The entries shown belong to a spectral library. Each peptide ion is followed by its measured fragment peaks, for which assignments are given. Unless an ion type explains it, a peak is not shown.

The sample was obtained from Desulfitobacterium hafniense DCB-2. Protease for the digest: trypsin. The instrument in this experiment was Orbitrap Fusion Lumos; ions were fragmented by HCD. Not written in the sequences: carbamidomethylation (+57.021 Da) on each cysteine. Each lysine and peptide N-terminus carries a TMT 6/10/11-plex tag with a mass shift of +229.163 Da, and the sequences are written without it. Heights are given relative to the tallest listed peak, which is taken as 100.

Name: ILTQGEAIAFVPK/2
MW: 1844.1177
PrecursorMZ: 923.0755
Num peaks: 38
120.082 3 Imm-F
219.115 2 int. AF
230.115 2 int. TQ
230.172 62 intact tag
256.168 2 int. AIA
258.111 4 int. GEA
315.133 2 int. QGE
315.262 20 a(1)
343.200 2 int. LTQ
343.257 35 b(1)
376.279 16 y(1)
386.171 2 int. QGEA
428.346 2 a(2)
456.343 24 b(2)
473.333 100 y(2)
539.381 3 b(3)-H2O
557.392 14 b(3)
572.402 10 y(3)
657.455 5 a(4)
667.440 2 b(4)-H2O
685.450 12 b(4)
719.471 6 y(4)
742.473 10 b(5)
790.509 6 y(5)
843.521 8 a(6)
871.516 33 b(6)
903.593 3 y(6)
914.559 6 precursor-NH3 2+
925.525 2 b(7)-NH3
942.553 48 b(7)
974.627 2 y(7)
1027.642 2 a(8)
1055.639 29 b(8)
1108.663 2 b(9)-H2O
1126.676 37 b(9)
1245.752 6 a(10)
1273.744 20 b(10)
1372.815 8 b(11)
Confidence: 99%

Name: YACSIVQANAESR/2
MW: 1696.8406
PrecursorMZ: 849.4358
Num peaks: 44
101.072 6 Imm-Q
158.094 23 y(1)-NH3
175.121 32 y(1)
186.089 13 int. AN
200.105 7 int. QA
213.162 9 int. IV
228.136 13 int. VQ
230.172 100 intact tag
232.077 6 int. AC
245.127 12 y(2)-NH3
262.153 60 y(2)
299.174 5 int. VQA
301.099 11 int. ACS-H2O
319.110 10 int. ACS
343.147 11 int. CSI-H2O
361.157 10 int. CSI
365.243 27 a(1)
393.238 44 b(1)
436.281 13 a(2)
462.235 8 y(4)
464.276 23 b(2)
559.252 11 y(5)-NH3
596.313 19 a(3)
624.307 30 b(3)
647.317 10 y(6)
683.345 16 a(4)
693.331 12 b(4)-H2O
711.340 62 b(4)
758.351 6 y(7)-NH3
775.378 12 y(7)
796.431 28 a(5)
806.416 12 b(5)-H2O
824.426 68 b(5)
874.445 20 y(8)
895.497 6 a(6)
923.494 31 b(6)
987.528 8 y(9)
1051.552 19 b(7)
1074.563 28 y(10)
1234.595 23 y(11)
1236.635 7 b(9)
1287.622 5 y(12)-H2O
1305.632 28 y(12)
1307.672 6 b(10)
Confidence: 99%

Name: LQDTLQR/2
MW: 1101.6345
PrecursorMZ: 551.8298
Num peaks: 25
101.072 8 Imm-Q
158.094 11 y(1)-NH3
175.121 62 y(1)
230.172 93 intact tag
242.152 5 int. LQ
244.095 6 int. QD
286.154 23 y(2)-NH3
303.181 7 y(2)
315.263 16 a(1)
343.258 26 b(1)
416.266 7 y(3)
471.318 21 b(2)
517.314 80 y(4)
586.345 100 b(3)
632.342 10 y(5)
659.399 11 a(4)
669.383 12 b(4)-H2O
687.394 65 b(4)
743.375 5 y(6)-NH3
760.401 22 y(6)
772.483 14 a(5)
782.467 5 b(5)-H2O
800.479 32 b(5)
900.543 5 a(6)
928.539 12 b(6)
Confidence: 90%
Next best: IQDTLQR (10%)